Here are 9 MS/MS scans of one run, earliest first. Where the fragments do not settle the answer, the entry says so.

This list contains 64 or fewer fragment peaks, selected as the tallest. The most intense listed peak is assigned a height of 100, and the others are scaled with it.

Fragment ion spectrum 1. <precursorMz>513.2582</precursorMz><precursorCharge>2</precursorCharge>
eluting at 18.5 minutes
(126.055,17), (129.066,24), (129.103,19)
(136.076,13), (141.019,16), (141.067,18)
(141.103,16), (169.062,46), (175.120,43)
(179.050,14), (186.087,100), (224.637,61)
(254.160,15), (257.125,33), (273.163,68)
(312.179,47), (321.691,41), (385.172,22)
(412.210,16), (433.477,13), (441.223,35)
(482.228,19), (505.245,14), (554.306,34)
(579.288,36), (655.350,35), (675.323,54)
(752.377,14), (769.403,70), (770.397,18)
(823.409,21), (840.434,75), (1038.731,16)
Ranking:
  GQANTLEHR, 0.99
Chemical formula: C41H68N16O15
Calculated monoisotopic mass: 1024.5050 Da
Protein match: inorganic diphosphatase (AO090005001436, Q2UQ07)
Organism: Aspergillus oryzae
Observed mass: 1024.502 Da
Termini: one end was not made by the enzyme
Identified fragments: 175.120: y1 +R | 312.179: y2 +H | 441.223: y3 +E | 554.306: y4 +L | 655.350: y5 +T | 769.403: y6 +N | 840.434: y7 +A | 186.087: b2 +GQ | 257.125: b3 +A | 752.377: y6-NH3 | 823.409: y7-NH3 | 412.210: y7-NH3++ | 169.062: b2-NH3

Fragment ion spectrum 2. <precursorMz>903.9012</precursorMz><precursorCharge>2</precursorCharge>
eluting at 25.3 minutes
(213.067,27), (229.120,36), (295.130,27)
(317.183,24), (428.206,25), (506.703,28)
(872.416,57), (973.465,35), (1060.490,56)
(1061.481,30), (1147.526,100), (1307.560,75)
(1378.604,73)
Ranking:
  LDAQAC(cam)SSTSSTYATSR picked at isotope +1, 0.90
Chemical formula: C71H116N22O31S
Calculated monoisotopic mass: 1804.7898 Da
Protein match: Purple acid phosphatase (AO090023000038, Q2UII9)
Organism: Aspergillus oryzae
Observed mass: 1805.788 Da (M+1 peak)
Identified fragments: 872.416: y8 | 973.465: y9 +T | 1060.490: y10 +S | 1147.526: y11 +S | 1307.560: y12 +C(cam) | 1378.604: y13 +A | 229.120: b2 +LD

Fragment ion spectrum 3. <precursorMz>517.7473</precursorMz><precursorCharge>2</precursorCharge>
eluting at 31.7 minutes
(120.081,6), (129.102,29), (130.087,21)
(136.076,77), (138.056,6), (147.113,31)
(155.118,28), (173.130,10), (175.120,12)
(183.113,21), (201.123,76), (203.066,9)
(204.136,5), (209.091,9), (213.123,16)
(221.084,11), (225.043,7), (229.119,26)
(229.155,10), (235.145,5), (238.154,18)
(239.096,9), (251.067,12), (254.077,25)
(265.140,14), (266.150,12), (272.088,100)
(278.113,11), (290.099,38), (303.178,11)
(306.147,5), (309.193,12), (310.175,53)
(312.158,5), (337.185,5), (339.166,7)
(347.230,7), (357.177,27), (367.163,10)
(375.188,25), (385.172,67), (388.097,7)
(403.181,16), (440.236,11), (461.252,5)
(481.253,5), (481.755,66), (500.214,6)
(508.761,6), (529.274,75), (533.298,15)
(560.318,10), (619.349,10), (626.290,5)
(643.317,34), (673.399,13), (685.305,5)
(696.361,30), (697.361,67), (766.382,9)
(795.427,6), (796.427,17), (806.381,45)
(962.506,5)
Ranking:
  DIYNPEAGR, 0.99
Chemical formula: C44H67N13O16
Calculated monoisotopic mass: 1033.4829 Da
Observed mass: 1033.480 Da
Termini: one end was not made by the enzyme
Identified fragments: 175.120: y1 +R | 303.178: y3 +AG | 529.274: y5 +PE | 265.140: y5++ | 643.317: y6 +N | 806.381: y7 +Y | 229.119: b2 +DI | 626.290: y6-NH3 | 201.123: a2 | 136.076: imm(Y)

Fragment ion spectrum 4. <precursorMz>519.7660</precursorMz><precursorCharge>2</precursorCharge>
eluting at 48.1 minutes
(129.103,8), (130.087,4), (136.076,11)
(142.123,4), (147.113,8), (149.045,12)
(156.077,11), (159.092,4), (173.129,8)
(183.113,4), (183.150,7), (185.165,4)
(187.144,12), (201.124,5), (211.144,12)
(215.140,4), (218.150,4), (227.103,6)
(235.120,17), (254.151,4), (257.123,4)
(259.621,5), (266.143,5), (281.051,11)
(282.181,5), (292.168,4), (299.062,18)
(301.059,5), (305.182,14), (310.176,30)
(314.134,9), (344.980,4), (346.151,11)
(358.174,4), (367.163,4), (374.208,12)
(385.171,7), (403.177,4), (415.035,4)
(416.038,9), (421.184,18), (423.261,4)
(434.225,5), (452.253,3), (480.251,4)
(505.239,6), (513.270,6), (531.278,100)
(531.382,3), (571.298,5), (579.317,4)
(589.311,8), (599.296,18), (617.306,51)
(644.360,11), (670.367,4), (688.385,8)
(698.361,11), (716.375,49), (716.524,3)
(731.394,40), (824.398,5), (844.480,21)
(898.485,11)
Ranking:
  LTGYVFTTH, 0.70
  other, 0.30
Observed mass: 1037.517 Da
Identified fragments: 156.077: y1 +H | 257.123: y2 +T | 358.174: y3 +T | 505.239: y4 +F | 824.398: y7 +GYV | 215.140: b2 +LT | 254.151: b3-H2O | 187.144: a2 | 136.076: imm(Y)

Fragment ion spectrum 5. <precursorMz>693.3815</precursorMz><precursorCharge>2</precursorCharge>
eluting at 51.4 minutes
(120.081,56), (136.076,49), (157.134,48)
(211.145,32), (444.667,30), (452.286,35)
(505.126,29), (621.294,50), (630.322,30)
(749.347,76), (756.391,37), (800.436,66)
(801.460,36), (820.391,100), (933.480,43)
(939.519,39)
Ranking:
  AIGPLLAGAPEM(ox)TK picked at isotope +1, 0.90
Chemical formula: C61H105N15O19S
Calculated monoisotopic mass: 1383.7432 Da
Protein match: DNA, SC001 (AO090001000340, Q2UNJ4)
Organism: Aspergillus oryzae
Observed mass: 1384.748 Da (M+1 peak)
Identified fragments: 621.294: y5 | 749.347: y7 +GA | 820.391: y8 +A | 933.480: y9 +L | 452.286: b5 | 756.391: y8-CH4SO | 157.134: a2 | 211.145: int. PL

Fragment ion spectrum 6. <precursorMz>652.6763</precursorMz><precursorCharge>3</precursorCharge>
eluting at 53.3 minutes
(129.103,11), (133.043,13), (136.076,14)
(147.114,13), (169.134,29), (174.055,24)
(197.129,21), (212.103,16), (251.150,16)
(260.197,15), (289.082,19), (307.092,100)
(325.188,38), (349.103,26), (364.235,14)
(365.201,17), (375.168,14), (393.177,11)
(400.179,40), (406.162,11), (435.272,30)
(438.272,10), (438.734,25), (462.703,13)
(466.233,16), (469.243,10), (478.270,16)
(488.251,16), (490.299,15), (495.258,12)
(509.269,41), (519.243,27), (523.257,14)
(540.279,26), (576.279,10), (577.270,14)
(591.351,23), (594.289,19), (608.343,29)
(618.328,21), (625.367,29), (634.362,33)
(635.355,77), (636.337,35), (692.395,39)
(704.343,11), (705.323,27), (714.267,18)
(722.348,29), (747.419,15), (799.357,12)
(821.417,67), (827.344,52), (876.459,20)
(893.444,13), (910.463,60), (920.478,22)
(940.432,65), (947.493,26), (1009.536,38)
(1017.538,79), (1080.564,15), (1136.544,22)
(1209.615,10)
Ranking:
  IHLAPSQEAVW(diox)TTTLTR, 0.90
Chemical formula: C86H138N24O28
Calculated monoisotopic mass: 1955.0112 Da
Protein match: Probable beta-glucosidase A (bglA, Q2UUD6)
Organism: Aspergillus oryzae
Observed mass: 1955.007 Da
Identified fragments: 490.299: y4 | 591.351: y5 +T | 692.395: y6 +T | 910.463: y7 +W(diox) | 1009.536: y8 +V | 1080.564: y9 +A | 1209.615: y10 +E | 251.150: b2 +IH | 364.235: b3 +L | 435.272: b4 +A | 747.419: b7 +PSQ | 876.459: b8 +E | 438.734: b8++ | 947.493: b9 +A | 893.444: y7-NH3 | 704.343: y12-NH3++ | 365.201: b7-H2O++

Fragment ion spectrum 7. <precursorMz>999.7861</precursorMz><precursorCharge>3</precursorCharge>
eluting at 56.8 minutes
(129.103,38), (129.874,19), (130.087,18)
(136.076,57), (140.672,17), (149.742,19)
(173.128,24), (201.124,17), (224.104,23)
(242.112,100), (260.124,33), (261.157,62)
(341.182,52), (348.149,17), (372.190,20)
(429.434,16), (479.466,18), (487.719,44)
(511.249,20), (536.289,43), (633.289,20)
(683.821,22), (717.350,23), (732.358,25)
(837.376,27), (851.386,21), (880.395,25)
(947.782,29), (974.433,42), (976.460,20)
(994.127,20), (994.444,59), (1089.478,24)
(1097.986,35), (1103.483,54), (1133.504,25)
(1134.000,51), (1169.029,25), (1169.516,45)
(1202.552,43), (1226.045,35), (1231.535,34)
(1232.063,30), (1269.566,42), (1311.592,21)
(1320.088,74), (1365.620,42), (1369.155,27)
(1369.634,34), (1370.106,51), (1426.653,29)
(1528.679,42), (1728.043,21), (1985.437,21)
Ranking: not identified
Observed mass: 2996.336 Da

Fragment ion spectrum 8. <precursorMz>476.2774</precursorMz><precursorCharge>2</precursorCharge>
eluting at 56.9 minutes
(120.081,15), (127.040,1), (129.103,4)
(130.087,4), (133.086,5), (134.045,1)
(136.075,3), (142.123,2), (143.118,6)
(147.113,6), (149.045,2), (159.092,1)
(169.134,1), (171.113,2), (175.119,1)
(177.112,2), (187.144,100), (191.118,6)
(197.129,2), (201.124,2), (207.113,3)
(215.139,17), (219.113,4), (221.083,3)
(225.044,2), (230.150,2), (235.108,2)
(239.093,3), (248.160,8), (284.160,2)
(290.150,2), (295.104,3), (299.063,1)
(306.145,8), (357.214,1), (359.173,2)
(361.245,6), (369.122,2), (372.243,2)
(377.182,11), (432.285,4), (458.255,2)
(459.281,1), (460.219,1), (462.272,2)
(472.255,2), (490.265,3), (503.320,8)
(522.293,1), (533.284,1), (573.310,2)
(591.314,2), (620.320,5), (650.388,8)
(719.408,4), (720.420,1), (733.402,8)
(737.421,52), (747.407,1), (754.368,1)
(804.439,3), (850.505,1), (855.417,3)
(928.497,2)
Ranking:
  TLSFAALTK, 0.99
Chemical formula: C44H74N10O13
Calculated monoisotopic mass: 950.5437 Da
Protein match: DNA, SC023 (AO090023000905, Q2UGB5)
Organism: Aspergillus oryzae
Observed mass: 950.540 Da
Termini: one end was not made by the enzyme
Identified fragments: 147.113: y1 +K | 248.160: y2 +T | 361.245: y3 +L | 432.285: y4 +A | 503.320: y5 +A | 650.388: y6 +F | 737.421: y7 +S | 850.505: y8 +L | 215.139: b2 +TL | 591.314: b6 | 129.103: y1-H2O | 130.087: y1-NH3 | 230.150: y2-H2O | 719.408: y7-H2O | 197.129: b2-H2O | 284.160: b3-H2O | 573.310: b6-H2O | 187.144: a2 | 191.118: int. FA-CO | 201.124: int. LS | 207.113: int. SF-CO | 219.113: int. FA | 235.108: int. SF | 290.150: int. FAA | 306.145: int. SFA | 357.214: int. AALT | 377.182: int. SFAA | 120.081: imm(F)

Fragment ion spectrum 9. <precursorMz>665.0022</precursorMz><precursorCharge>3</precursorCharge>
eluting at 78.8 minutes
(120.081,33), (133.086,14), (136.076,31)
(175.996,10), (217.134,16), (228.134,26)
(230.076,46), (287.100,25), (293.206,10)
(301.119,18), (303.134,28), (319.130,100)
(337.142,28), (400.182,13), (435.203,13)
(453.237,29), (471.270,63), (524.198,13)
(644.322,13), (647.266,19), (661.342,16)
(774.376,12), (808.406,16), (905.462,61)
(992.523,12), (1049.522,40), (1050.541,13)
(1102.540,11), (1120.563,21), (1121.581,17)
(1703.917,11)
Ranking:
  NDGLFVGAVAGSPFW(kyn)PAQR, 0.90
Chemical formula: C91H133N25O26
Calculated monoisotopic mass: 1991.9854 Da
Protein match: Carboxylic ester hydrolase (AO090701000542, Q2U875)
Organism: Aspergillus oryzae
Observed mass: 1991.985 Da
Identified fragments: 471.270: y4 | 661.342: y5 +W(kyn) | 808.406: y6 +F | 905.462: y7 +P | 453.237: y7++ | 1049.522: y9 +GS | 1120.563: y10 +A | 230.076: b2 +ND | 287.100: b3 +G | 400.182: b4 +L | 774.376: b8 | 644.322: y5-NH3 | 1102.540: y10-H2O | 228.134: int. VGA | 435.203: int. PFW(kyn) | 120.081: imm(F)

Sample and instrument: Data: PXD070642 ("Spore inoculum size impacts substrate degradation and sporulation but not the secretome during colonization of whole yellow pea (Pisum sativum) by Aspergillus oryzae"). Species in the dataset: Lathyrus oleraceus and Aspergillus oryzae RIB40. The study asks how spore inoculum size affects solid-state fermentation of whole yellow pea by Aspergillus oryzae, grown for 7 days. Aqueous extracts of colonized peas from different inoculum sizes were compared by secretome proteomics, alongside enzyme assays, colonization, biomass loss and sporulation. The sample: material: aqueous extract of colonized pea; time: 7 days; medium: whole yellow pea (solid-state fermentation). The peptides result from digestion with trypsin. Tandem mass spectra were obtained on Orbitrap Exploris 480.